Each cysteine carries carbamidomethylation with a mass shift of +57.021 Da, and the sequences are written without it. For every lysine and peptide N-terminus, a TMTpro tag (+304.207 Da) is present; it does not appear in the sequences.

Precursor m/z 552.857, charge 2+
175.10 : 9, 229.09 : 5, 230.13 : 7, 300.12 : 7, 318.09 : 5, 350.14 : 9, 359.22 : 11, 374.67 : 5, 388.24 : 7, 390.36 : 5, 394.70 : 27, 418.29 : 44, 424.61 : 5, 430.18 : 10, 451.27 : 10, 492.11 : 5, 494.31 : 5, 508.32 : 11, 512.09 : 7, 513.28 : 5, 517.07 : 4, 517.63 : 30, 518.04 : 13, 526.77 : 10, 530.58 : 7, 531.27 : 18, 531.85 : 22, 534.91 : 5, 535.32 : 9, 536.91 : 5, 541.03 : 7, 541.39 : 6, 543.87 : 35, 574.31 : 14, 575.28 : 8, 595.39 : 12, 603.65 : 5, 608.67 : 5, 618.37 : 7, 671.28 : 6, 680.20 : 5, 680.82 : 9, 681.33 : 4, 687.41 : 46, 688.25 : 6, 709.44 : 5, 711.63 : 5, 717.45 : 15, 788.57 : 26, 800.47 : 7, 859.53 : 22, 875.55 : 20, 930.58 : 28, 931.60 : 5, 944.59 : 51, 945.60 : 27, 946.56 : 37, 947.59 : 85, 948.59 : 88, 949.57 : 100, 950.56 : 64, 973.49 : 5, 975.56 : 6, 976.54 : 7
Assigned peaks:
y1 +R	175.10
y4 +AAA	388.24
y6 +SV	574.31
y7 +L	687.41
b1 +I	418.29
b2 +L	531.27
b3 +S	618.37
b4 +V	717.45
b5 +A	788.57
b6 +A	859.53
b7 +A	930.58
y2-NH3	229.09
y3-NH3	300.12
a1	390.36
prec-H2O++	543.87
y7 13C	688.25
b7 13C	931.60
Interpretation: ILSVAAAR
Confidence in the match: 99%
Mods: only the fixed ones | Chemical formula: C43[13C]7H90N12[15N]2O13 | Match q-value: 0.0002 | Protein: HutD-family protein (KY5_8115c, A0A291QNM6) | Precursor neutral mass: 1103.699 Da | Order taken from the database: none

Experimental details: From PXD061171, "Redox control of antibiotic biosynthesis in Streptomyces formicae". The sample derives from Streptomyces formicae. Conditions of this sample: material: whole-cell biomass; medium: SFM agar; time: 5 days growth. The protease here was trypsin. Spectra were acquired by CID fragmentation; the instrument was Orbitrap Eclipse. Low-resolution MS/MS; allow 0.5 m/z on fragment masses.